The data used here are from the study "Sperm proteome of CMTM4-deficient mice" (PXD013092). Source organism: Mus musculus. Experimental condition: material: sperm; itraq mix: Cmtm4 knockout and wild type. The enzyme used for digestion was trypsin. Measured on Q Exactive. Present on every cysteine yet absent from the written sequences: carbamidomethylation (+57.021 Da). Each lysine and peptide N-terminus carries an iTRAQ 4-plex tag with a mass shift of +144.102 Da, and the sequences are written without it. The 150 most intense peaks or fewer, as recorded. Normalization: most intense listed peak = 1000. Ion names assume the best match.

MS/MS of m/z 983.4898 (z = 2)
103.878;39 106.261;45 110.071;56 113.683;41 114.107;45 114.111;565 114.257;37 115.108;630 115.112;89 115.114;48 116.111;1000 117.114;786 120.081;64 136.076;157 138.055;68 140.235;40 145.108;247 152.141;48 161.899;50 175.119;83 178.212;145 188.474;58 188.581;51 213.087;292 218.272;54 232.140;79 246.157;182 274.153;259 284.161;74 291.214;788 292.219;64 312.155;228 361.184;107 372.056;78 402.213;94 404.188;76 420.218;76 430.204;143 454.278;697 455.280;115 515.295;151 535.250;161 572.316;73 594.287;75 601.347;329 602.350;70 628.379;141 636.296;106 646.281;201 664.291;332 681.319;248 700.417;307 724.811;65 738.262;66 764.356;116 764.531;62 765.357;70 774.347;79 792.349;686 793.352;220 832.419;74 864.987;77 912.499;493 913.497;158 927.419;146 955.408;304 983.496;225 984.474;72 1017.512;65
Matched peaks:
- y1, 291.214
- y2, 454.278
- y3, 601.347
- y4, 700.417
- y6, 912.499
- b1, 274.153
- b2, 361.184
- b4, 535.250
- b5, 664.291
- b6, 792.349
- b7, 955.408
- b3-H2O, 430.204
- b5-H2O, 646.281
- b6-H2O, 774.347
- a1, 246.157
- a3, 420.218
- a5, 636.296
- a6, 764.356
- a7, 927.419
- int. PD, 213.087
- int. VPD, 312.155
- immonium F, 120.081
- immonium Y, 136.076
- cleaved tag, 145.108
- tag reporter, 114.107
- tag reporter, 114.111
- tag reporter, 115.108
- tag reporter, 115.112
- tag reporter, 115.114
- tag reporter, 116.111
- tag reporter, 117.114
- y1 isotope, 292.219
- y2 isotope, 455.280
- y3 isotope, 602.350
- a6 isotope, 765.357
- b6 isotope, 793.352
- y6 isotope, 913.497
Possible sequences:
- ESSSEQYVPDVFYK - secure
Formula: C84[13C]6H132N18[15N]2O29
Intensity explained: 80%
Bond coverage: 11 of 13
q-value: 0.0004
From protein: Nuclear protein localization protein 4 homolog (Nploc4, P60670)
Location: 414-427
Taxon: Mus musculus
Measured neutral mass: 1964.965 Da
Order not shown by the fragments: P9-D10